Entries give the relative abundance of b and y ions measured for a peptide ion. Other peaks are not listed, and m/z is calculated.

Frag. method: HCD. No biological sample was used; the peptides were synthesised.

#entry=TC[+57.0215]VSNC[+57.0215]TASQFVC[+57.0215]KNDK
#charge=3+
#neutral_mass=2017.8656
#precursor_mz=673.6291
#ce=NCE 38
147.113; 28% [y1]
262.086; 100% [b2]
262.140; 18% [y2]
361.154; 14% [b3]
376.183; 37% [y3]
504.278; 32% [y4]
563.271; 3% [y9(2+)]
649.314; 9% [y11(2+)]
664.308; 70% [y5]
729.329; 9% [y12(2+)]
763.377; 34% [y6]
829.867; 12% [y14(2+)]
879.401; 3% [y15(2+)]
910.445; 35% [y7]
1038.504; 9% [y8]
1125.536; 36% [y9]
1196.573; 20% [y10]
1297.620; 12% [y11]

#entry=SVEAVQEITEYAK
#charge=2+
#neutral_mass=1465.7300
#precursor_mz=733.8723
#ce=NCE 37
147.113; 17% [y1]
187.108; 100% [b2]
218.150; 22% [y2]
316.150; 61% [b3]
381.213; 38% [y3]
387.187; 35% [b4]
427.219; 1% [y7(2+)]
486.256; 3% [b5]
510.256; 20% [y4]
611.304; 41% [y5]
724.388; 22% [y6]
743.357; 2% [b7]
853.430; 23% [y7]
981.489; 23% [y8]
1080.557; 11% [y9]
1151.594; 9% [y10]
1280.637; 6% [y11]

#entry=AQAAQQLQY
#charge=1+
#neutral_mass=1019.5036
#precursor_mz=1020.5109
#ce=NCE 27
200.103; 49% [b2]
271.140; 86% [b3]
310.140; 26% [y2]
342.177; 57% [b4]
423.224; 13% [y3]
470.236; 71% [b5]
551.282; 27% [y4]
598.294; 90% [b6]
679.341; 14% [y5]
711.378; 100% [b7]
750.378; 5% [y6]
821.415; 11% [y7]
839.437; 23% [b8]